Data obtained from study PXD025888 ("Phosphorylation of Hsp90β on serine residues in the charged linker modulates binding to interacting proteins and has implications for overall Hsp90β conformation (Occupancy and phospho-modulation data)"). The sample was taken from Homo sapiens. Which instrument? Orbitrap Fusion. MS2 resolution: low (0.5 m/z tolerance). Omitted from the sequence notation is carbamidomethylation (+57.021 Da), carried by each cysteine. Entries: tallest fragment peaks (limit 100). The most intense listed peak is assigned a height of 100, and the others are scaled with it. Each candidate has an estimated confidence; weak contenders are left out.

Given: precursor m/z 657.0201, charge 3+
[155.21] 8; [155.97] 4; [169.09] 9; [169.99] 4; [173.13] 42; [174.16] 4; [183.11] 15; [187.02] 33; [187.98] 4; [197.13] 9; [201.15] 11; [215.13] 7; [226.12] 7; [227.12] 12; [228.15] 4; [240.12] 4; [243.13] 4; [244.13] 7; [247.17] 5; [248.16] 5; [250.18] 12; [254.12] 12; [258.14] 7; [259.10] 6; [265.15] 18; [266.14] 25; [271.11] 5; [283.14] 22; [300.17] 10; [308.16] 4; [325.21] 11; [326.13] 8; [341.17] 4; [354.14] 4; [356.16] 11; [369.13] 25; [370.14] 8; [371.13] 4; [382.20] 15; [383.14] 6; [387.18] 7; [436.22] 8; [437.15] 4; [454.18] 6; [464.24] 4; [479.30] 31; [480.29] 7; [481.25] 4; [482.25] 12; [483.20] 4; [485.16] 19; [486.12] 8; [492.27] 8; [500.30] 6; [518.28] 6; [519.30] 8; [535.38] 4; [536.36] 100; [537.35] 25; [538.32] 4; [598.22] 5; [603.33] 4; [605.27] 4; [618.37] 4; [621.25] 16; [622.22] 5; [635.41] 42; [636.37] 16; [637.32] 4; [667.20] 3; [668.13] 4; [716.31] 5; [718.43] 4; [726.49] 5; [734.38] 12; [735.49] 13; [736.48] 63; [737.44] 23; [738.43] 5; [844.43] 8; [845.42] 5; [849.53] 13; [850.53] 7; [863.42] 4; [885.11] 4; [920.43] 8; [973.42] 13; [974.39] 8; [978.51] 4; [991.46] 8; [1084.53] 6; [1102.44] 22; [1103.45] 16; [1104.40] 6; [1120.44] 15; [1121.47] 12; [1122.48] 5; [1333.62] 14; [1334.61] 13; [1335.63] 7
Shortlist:
1. EAGELK(+8)PEEEITVGPVQK(+8) (secure)
Mods: a heavy SILAC label on K6 and a heavy SILAC label on K18 | Chemical formula: C73[13C]12H141N17[15N]4O31 | Theoretical neutral mass: 1968.0386 Da | Intensity explained: 58% | Bond coverage: 15 of 17 | Taxon: Homo sapiens
Peak annotations: 536.36 [y5], 736.48 [y7], 635.41 [y6], 173.13 [a2], 479.30 [y4], 369.13 [b4-H2O], 537.35 [y5 iso1], 266.14 [y2-NH3], 737.44 [y7 iso1], 283.14 [y2], 265.15 [y2-H2O], 183.11 [b2-H2O], 1120.44 [b10], 382.20 [y3], 1333.62 [y12], 735.49 [y13++], 849.53 [y8], 973.42 [b9-H2O], 482.25 [b5-H2O], 1121.47 [b10 iso1], 201.15 [b2], 155.21 [y1], 370.14 [b4-H2O iso1], 991.46 [b9], 974.39 [b9-H2O iso1], 519.30 [y5-NH3], 920.43 [y17++], 480.29 [y4 iso1], 387.18 [b4], 850.53 [y8 iso1], 258.14 [b3], 500.30 [b5], 518.28 [y5-H2O], 885.11 [y16++], 483.20 [b5-H2O iso1], 978.51 [y9], 718.43 [y7-H2O]